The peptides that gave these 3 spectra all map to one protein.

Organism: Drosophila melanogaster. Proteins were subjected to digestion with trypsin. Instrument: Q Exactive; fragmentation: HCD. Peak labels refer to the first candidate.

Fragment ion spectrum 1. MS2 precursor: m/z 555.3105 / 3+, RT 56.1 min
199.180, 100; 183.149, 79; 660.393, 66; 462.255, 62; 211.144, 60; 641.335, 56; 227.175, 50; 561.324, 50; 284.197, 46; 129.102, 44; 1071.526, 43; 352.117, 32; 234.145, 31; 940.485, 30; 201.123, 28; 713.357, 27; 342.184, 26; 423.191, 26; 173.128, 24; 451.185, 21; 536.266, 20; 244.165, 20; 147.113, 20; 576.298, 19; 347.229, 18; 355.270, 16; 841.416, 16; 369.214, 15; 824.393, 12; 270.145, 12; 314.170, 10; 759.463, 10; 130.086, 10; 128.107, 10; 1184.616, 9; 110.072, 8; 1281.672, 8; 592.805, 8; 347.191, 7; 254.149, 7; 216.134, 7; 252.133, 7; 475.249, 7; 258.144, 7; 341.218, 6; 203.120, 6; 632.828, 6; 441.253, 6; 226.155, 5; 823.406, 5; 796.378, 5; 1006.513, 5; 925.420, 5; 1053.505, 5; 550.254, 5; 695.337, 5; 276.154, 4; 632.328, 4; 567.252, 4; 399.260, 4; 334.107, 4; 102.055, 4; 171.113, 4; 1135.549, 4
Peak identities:
- y1, 147.113
- y2, 276.154
- y3, 347.191
- y4, 475.249
- y5, 576.298
- y6, 713.357
- y7, 841.416
- y8, 940.485
- y9, 1071.526
- y9 2+, 536.266
- y10, 1184.616
- y10 2+, 592.805
- y11, 1281.672
- y11 2+, 641.335
- b2, 227.175
- b3, 284.197
- y1-H2O, 129.102
- y1-NH3, 130.086
- y2-H2O, 258.144
- y7-H2O, 823.406
- y7-NH3, 824.393
- y9-H2O, 1053.505
- y11-H2O 2+, 632.328
- a2, 199.180
- internal-LG, 171.113
- internal-PI-CO, 183.149
- internal-PI, 211.144
- internal-GVP, 254.149
- internal-PIM, 342.184
- internal-VPIM, 441.253
- immonium E, 102.055
- immonium H, 110.072
- y11-H2O 2+ isotope, 632.828
Call: LLGVPIMVQHTQAEK
Assignment confidence: firm

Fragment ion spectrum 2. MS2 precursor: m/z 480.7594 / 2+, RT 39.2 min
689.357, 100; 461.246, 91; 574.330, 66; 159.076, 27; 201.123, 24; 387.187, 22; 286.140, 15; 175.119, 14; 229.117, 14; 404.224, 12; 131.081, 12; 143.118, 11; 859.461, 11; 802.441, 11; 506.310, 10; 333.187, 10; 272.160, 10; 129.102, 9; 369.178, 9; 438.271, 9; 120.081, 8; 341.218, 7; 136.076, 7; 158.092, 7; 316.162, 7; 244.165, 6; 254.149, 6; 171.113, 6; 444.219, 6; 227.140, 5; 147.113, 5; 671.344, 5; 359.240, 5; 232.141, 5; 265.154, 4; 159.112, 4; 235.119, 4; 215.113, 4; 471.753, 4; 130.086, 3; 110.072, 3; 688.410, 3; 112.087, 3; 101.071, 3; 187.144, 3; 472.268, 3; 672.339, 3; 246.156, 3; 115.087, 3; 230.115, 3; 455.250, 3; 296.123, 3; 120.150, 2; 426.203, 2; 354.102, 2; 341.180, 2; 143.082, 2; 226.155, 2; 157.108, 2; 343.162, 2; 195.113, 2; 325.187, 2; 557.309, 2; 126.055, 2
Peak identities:
- y1, 175.119
- y2, 232.141
- y3, 333.187
- y4, 404.224
- y5, 461.246
- y6, 574.330
- y7, 689.357
- y8, 802.441
- y9, 859.461
- b2, 159.076
- b3, 272.160
- b4, 387.187
- y1-H2O, 157.108
- y1-NH3, 158.092
- y2-NH3, 215.113
- y3-NH3, 316.162
- y5-NH3, 444.219
- y6-NH3, 557.309
- y7-H2O, 671.344
- b3-H2O, 254.149
- b4-H2O, 369.178
- a2, 131.081
- a3, 244.165
- precursor-H2O 2+, 471.753
- internal-GI-CO, 143.118
- internal-GI, 171.113
- internal-ID-CO, 201.123
- internal-ID, 229.117
- internal-GAT, 230.115
- internal-GID, 286.140
- immonium R-NH3, 112.087
Call: TGIDLGATGR
Assignment confidence: firm

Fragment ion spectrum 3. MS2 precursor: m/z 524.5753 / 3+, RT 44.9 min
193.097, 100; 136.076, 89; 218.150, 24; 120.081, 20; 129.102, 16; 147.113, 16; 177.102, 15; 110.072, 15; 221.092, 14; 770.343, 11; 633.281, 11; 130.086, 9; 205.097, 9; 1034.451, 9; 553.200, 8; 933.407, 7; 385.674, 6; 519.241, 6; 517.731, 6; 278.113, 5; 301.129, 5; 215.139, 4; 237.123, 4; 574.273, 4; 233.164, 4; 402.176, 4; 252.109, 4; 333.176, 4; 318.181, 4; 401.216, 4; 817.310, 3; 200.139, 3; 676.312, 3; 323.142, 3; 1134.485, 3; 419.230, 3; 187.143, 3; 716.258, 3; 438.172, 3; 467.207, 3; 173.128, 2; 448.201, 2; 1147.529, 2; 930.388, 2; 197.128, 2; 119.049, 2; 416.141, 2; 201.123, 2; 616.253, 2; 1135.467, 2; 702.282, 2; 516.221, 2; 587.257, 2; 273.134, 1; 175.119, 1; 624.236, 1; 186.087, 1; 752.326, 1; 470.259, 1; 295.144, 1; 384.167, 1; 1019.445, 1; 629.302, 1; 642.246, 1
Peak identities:
- y1, 147.113
- y2, 218.150
- y3, 333.176
- y4, 448.201
- y5, 519.241
- y6, 633.281
- y7, 770.343
- y7 2+, 385.674
- y8, 933.407
- y8 2+, 467.207
- y9, 1034.451
- y9 2+, 517.731
- y10, 1147.529
- y10 2+, 574.273
- y12 2+, 676.312
- b2, 221.092
- b3, 278.113
- y1-H2O, 129.102
- y1-NH3, 130.086
- y2-H2O, 200.139
- y2-NH3, 201.123
- y6-NH3, 616.253
- y7-H2O, 752.326
- a2, 193.097
- internal-GF-CO, 177.102
- internal-NA, 186.087
- internal-IT-CO, 187.143
- internal-IT-H2O, 197.128
- internal-GF, 205.097
- internal-IT, 215.139
- internal-HN, 252.109
- internal-YH-CO, 273.134
- internal-YH, 301.129
- internal-GFI, 318.181
- internal-TYH-H2O, 384.167
- internal-TYH, 402.176
- internal-NADD, 416.141
- internal-GFIT, 419.230
- internal-HNAD, 438.172
- internal-TYHN, 516.221
- immonium H, 110.072
- immonium F, 120.081
- immonium Y, 136.076
Call: GYGFITYHNADDAK
Assignment confidence: firm

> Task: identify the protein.
Caper, isoform A (Caper, Q9VM49).

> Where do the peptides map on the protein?
LLGVPIMVQHTQAEK (302-316), GYGFITYHNADDAK (377-390), TGIDLGATGR (430-439).

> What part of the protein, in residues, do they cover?
7%, that is 39 of 594 residues.